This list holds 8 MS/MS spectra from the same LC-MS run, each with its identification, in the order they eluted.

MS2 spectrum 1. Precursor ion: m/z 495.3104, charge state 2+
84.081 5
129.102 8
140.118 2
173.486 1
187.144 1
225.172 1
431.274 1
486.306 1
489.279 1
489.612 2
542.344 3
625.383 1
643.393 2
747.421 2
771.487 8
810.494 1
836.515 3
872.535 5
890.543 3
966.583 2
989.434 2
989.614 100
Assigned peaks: 542.344: b5, 643.393: b6 +T, 771.487: b7 +K, 872.535: b8 +T, 625.383: b6-H2O, 486.306: precursor-H2O^2, 989.614: precursor, 84.081: Imm-K-NH3
Top hit: RLSGKTKTV
ID confidence: 0.90
Measured neutral mass: 988.606 Da

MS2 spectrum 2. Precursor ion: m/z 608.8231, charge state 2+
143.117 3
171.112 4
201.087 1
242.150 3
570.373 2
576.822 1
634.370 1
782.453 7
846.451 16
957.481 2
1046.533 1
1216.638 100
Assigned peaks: 634.370: y5, 846.451: y7 +PD, 1046.533: y9 +AE, 171.112: b2 +GL, 242.150: b3 +A, 570.373: y5-CH4SO, 782.453: y7-CH4SO, 957.481: y8-H2O, 143.117: a2, 576.822: precursor-CH4SO^2, 1216.638: precursor
Top hit: GLAEPDM(ox)LRKA
ID confidence: 0.90
Measured neutral mass: 1215.632 Da

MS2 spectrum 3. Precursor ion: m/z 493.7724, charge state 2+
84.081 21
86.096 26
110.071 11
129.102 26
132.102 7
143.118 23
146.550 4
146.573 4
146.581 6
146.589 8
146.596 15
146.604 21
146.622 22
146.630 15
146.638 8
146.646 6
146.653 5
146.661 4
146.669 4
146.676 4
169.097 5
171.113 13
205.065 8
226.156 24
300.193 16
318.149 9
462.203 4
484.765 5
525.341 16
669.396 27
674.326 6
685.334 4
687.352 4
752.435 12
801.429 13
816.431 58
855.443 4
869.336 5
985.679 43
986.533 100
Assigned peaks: 132.102: y1 +I, 300.193: y3 +PA, 525.341: y5 +PK, 669.396: y7 +GS, 816.431: y8 +M(ox), 171.113: b2 +GI, 318.149: b3 +M(ox), 462.203: b5 +GS, 687.352: b7 +PK, 855.443: b9 +PA, 752.435: y8-CH4SO, 143.118: a2, 484.765: precursor-H2O^2, 986.533: precursor, 84.081: Imm-K-NH3, 86.096: Imm-L/I
Top hit: GIM(ox)GSPKPAI
ID confidence: 0.99
Measured neutral mass: 985.530 Da

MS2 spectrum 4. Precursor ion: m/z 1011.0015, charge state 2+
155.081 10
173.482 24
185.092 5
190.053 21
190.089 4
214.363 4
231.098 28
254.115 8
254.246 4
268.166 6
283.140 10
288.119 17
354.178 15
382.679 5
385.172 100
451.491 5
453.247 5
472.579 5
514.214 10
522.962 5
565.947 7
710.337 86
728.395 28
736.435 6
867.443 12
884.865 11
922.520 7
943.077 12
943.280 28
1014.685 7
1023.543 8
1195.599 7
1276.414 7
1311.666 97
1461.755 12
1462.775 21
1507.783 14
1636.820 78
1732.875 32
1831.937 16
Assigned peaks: 231.098: y2 +PD, 288.119: y3 +G, 385.172: y4 +P, 514.214: y5 +E, 710.337: y7 +PV, 1461.755: y14, 1732.875: y17 +PSS, 1831.937: y18 +V, 190.053: b1 +(ac)-M(ox), 1311.666: b12, 1507.783: b14 +PV, 1636.820: b15 +E, 867.443: b16^2 +P, 155.081: internal PG, 185.092: internal PS, 268.166: internal PAV
Top hit: (ac)-M(ox)VPSSPAVEKQVPVEPGPD
ID confidence: 0.90
Measured neutral mass: 2019.988 Da

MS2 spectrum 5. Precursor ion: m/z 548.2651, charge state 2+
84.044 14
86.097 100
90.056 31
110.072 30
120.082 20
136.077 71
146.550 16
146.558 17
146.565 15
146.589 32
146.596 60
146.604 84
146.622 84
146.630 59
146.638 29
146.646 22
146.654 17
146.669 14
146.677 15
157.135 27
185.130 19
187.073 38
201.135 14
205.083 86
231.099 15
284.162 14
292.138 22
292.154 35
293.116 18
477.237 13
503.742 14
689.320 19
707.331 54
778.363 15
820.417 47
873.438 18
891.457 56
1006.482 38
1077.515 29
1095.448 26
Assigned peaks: 90.056: y1 +A, 205.083: y2 +D, 185.130: b2 +AL, 477.237: b4 +YE, 707.331: b6 +TE, 820.417: b7 +L, 891.457: b8 +A, 1006.482: b9 +D, 187.073: y2-H2O, 689.320: b6-H2O, 873.438: b8-H2O, 157.135: a2, 231.099: internal ET, 293.116: internal YE, 84.044: Imm-E-H2O, 86.097: Imm-L/I, 136.077: Imm-Y
Top hit: ALYETELADA
ID confidence: 0.99
Measured neutral mass: 1094.516 Da

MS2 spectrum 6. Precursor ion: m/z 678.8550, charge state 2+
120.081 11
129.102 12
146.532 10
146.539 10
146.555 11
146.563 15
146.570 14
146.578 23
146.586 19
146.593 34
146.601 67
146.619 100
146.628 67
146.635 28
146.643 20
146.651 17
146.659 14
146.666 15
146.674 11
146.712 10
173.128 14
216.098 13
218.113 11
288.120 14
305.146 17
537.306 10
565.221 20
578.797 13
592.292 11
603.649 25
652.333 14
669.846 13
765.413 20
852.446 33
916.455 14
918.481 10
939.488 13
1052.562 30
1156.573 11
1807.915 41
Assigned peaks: 218.113: y2 +QA, 305.146: y3 +S, 592.292: y6 +SSL, 1156.573: y11, 652.333: b6, 765.413: b7 +L, 852.446: b8 +S, 939.488: b9 +S, 1052.562: b10 +L, 288.120: y3-NH3, 173.128: a2, 669.846: precursor-H2O^2
Top hit: SLPPEQLSSLSQA
ID confidence: 0.99
Measured neutral mass: 1355.695 Da

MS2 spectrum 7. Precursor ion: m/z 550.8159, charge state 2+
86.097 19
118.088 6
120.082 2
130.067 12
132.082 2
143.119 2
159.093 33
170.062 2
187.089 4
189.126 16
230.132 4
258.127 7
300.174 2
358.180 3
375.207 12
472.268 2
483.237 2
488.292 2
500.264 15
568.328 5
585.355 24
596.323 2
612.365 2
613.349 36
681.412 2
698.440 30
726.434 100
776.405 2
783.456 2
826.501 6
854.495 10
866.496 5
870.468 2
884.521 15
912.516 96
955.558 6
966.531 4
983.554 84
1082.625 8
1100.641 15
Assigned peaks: 118.088: y1 +V, 189.126: y2 +A, 375.207: y3 +W, 488.292: y4 +I, 500.264: b4, 613.349: b5 +I, 726.434: b6 +I, 912.516: b7 +W, 983.554: b8 +A, 483.237: b4-NH3, 596.323: b5-NH3, 966.531: b8-NH3, 472.268: a4, 585.355: a5, 698.440: a6, 884.521: a7, 955.558: a8, 1100.641: precursor, 230.132: internal WA-CO, 258.127: internal WA, 300.174: internal IW, 86.097: Imm-L/I, 159.093: Imm-W
Top hit: RQTNIIWAV
ID confidence: 0.99
Measured neutral mass: 1099.617 Da

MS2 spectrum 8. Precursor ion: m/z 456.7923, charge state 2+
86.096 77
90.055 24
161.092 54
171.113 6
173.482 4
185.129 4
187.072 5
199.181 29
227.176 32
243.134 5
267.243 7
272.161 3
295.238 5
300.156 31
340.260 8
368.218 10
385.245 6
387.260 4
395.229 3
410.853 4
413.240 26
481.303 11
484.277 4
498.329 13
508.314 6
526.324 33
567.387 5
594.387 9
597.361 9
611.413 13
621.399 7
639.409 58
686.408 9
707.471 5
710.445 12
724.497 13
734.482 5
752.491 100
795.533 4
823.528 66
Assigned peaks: 90.055: y1 +A, 161.092: y2 +A, 387.260: y4 +LL, 187.072: b2 +GE, 300.156: b3 +L, 413.240: b4 +L, 526.324: b5 +L, 639.409: b6 +L, 752.491: b7 +L, 823.528: b8 +A, 395.229: b4-H2O, 508.314: b5-H2O, 621.399: b6-H2O, 734.482: b7-H2O, 272.161: a3, 385.245: a4, 498.329: a5, 611.413: a6, 724.497: a7, 795.533: a8, 185.129: internal LA, 199.181: internal LL-CO, 227.176: internal LL, 243.134: internal EL, 340.260: internal LLL, 86.096: Imm-L/I
Top hit: GELLLLLAA
ID confidence: 0.85
Lower-ranked matches: something unlisted (confidence 0.15)
Measured neutral mass: 911.570 Da

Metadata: The sample was sourced from Homo sapiens. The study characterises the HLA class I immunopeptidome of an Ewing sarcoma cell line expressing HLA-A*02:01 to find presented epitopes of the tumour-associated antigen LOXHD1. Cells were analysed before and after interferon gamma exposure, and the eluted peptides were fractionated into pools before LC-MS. Experimental condition: run type: fraction series; strain: SK-N-MC expressing HLA-A*02:01; material: cells; health: Ewing sarcoma; treatment: untreated; extract: HLA class I peptides (bb7.2 immunoprecipitation); fraction: 8. Prep note: protease digestion skipped. Instrument = Orbitrap Fusion.